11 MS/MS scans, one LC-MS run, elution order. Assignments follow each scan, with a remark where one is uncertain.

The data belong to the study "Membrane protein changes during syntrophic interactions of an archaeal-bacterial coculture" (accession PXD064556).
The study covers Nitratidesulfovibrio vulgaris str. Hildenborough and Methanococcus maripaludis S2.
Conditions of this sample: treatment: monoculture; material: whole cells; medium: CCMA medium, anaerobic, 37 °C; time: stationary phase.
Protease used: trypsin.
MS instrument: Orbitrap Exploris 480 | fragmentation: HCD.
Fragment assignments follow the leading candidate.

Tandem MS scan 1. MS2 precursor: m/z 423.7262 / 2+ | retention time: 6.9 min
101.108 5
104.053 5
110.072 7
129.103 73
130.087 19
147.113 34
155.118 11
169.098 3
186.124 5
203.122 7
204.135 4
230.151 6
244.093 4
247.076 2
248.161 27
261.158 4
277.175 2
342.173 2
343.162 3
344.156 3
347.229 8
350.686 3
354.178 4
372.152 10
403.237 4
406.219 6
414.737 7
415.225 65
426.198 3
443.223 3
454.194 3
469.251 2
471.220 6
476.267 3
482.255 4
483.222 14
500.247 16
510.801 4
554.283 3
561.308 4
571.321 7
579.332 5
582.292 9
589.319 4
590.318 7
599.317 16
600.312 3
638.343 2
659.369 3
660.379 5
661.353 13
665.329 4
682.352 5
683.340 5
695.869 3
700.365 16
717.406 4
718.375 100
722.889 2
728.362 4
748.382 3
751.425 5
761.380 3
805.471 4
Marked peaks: -
Candidate peptides: unknown

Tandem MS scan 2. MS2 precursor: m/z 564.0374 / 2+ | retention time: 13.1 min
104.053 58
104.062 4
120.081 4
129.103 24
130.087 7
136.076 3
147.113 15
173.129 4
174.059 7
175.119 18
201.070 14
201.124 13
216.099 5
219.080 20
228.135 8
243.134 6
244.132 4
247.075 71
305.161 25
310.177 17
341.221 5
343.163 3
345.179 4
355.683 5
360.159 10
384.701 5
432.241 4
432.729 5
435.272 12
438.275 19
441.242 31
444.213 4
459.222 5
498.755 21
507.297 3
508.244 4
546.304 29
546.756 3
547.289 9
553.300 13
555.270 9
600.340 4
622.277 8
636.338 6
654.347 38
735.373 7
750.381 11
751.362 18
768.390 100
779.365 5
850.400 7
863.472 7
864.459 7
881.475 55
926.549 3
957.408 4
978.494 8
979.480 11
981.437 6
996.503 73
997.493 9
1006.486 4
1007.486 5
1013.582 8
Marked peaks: -
Candidate peptides: none found
Some peaks fit a peptide that may have been co-isolated: MDINTDKYK/2 at m/z 564.28, with y1 (147.113), b2 (247.075), y2 (310.177), b3 (360.159), y4 (553.300), y5 (654.347), y6 (768.390), y7 (881.475), b8 (981.437), y8 (996.503)

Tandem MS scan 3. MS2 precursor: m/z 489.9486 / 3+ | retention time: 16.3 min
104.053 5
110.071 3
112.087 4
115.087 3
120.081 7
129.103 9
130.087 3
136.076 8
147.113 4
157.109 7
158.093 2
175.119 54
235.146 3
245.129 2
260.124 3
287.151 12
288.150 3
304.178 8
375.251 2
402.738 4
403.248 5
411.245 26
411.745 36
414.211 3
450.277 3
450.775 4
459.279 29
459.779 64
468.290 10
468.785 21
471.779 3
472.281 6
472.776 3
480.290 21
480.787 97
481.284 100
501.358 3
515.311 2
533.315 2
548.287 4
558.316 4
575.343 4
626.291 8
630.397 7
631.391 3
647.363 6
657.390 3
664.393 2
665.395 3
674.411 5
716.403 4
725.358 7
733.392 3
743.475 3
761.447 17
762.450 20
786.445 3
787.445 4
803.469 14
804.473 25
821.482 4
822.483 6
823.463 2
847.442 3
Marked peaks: -
Candidate peptides: no confident match

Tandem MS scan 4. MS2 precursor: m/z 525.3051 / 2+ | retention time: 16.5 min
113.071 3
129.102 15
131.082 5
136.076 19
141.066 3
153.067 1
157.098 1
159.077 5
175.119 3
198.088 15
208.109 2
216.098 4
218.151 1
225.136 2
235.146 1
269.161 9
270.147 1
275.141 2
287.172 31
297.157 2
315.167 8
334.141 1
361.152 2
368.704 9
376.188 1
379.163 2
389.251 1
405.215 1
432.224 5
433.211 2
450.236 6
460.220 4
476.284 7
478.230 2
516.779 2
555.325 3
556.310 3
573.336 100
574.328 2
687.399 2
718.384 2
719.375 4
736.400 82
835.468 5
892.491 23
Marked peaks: immonium Y (136.076), y1-H2O (129.102), y3-H2O (315.167), b4 (476.284), y6-H2O (556.310), y6 (574.328), y7 (687.399), y2 (218.151)
Candidate peptides:
1. AYKIAGIDAK, probability 45%
Likely co-fragmented peptide: GTGVYPSTIR/2 at m/z 525.78, with b2 (159.077), y1 (175.119), b3 (216.098), y3 (389.251), b5 (478.230), y5 (573.336), y6 (736.400), y7 (835.468), y8 (892.491)

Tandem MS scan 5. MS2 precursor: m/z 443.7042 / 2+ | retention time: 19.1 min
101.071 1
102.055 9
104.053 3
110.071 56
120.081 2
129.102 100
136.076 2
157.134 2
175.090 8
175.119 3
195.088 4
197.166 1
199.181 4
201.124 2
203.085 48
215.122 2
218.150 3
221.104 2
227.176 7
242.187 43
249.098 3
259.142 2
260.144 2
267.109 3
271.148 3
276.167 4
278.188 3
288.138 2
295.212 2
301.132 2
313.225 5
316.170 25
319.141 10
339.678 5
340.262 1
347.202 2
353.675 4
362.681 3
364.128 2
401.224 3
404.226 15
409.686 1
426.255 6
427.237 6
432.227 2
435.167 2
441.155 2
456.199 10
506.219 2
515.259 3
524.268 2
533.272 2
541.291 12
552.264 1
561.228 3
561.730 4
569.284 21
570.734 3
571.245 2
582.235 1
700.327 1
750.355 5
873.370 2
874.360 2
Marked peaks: -
Candidate peptides: no peptide assigned

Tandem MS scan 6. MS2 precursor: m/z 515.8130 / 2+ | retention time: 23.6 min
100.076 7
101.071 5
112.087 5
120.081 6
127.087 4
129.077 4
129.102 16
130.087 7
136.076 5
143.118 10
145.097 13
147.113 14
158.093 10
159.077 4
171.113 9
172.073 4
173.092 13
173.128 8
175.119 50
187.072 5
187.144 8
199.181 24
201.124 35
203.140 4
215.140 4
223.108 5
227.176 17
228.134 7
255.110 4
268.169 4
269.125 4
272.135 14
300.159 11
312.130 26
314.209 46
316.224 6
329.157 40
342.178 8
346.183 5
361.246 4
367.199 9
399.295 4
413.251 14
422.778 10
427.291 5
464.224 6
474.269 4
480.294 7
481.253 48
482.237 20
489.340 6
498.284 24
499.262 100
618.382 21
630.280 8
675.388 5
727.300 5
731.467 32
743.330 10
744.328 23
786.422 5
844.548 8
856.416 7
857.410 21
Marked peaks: y6 (731.467), y5 (618.382), y1-H2O (129.102), y1 (147.113), b3 (300.159), y7++ (422.778), y7 (844.548), y8++ (480.294), y1-NH3 (130.087), y4 (489.340), b2 (187.072), a2 (159.077), y3 (361.246)
Candidate peptides:
1. ADILEKLTK, probability 90%

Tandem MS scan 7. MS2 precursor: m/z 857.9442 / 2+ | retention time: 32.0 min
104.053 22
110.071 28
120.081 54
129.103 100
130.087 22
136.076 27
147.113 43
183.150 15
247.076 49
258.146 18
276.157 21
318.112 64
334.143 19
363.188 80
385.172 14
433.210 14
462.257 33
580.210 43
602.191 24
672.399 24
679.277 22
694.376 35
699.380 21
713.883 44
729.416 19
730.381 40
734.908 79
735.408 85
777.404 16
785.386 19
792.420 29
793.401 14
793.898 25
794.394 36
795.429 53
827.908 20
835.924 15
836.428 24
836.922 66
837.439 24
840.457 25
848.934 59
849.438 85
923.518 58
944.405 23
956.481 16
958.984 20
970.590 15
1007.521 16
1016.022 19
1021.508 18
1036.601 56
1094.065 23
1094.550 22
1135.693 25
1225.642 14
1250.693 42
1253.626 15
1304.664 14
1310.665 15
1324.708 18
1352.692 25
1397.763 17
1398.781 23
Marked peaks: y1-H2O (129.103), precursor-NH3++ (849.438), y3 (363.188), precursor-H2O++ (848.934), immonium F (120.081), y1 (147.113), y12++ M+1 (794.394), b3 (462.257), b10 (1352.692), y12++ (793.898), y1-NH3 (130.087), immonium M (104.053), y2 (276.157), y12-NH3++ (785.386), a10 (1324.708), y2-H2O (258.146), y10 (1253.626)
Candidate peptides:
1. KWFMRFTNAK(+42.01)SEK, probability 85%

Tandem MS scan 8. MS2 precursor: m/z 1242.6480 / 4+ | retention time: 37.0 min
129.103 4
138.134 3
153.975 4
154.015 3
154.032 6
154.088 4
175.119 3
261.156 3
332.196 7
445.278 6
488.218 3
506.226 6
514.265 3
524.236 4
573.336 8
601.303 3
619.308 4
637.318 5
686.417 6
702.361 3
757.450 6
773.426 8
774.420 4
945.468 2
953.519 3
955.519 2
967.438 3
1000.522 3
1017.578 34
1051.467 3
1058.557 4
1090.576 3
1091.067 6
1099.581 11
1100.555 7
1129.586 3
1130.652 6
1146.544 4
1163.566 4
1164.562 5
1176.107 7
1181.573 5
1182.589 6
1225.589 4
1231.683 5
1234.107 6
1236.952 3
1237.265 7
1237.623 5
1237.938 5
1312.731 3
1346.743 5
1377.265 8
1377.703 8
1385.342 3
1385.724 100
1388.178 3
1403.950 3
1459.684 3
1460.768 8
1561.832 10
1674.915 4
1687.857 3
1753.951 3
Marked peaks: -
Candidate peptides: no peptide assigned

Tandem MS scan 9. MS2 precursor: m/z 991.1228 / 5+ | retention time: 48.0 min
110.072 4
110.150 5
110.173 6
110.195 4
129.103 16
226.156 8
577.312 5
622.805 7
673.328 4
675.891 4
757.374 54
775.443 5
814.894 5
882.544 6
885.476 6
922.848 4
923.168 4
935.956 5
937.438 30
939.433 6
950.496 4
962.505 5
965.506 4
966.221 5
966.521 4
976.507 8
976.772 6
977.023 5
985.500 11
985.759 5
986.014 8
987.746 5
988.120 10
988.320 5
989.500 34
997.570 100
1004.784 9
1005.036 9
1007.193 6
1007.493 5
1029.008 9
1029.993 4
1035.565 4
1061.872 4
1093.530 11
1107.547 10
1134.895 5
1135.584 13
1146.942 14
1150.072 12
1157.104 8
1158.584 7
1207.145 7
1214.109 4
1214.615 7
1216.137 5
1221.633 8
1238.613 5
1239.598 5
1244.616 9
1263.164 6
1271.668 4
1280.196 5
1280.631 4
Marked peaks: -
Candidate peptides: no confident match

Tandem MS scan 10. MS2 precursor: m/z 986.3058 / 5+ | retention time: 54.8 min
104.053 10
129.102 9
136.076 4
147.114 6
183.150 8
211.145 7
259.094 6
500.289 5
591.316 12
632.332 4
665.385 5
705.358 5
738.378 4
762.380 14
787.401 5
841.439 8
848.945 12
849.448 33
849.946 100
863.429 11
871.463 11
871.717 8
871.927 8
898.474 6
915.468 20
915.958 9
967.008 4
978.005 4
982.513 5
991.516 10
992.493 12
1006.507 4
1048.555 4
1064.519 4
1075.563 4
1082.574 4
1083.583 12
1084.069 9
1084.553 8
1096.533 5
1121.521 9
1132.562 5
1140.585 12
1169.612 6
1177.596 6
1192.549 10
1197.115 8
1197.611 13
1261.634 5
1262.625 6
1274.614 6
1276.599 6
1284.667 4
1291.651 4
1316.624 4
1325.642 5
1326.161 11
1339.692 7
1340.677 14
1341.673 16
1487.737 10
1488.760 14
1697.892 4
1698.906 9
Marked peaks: -
Candidate peptides: unknown

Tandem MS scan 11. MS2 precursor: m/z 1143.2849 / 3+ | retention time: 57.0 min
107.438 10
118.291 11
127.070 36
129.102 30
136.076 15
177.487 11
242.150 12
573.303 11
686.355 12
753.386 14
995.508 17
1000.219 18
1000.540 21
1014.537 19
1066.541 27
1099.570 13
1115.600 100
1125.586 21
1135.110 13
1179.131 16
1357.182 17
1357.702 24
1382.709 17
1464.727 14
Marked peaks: -
Candidate peptides: no peptide assigned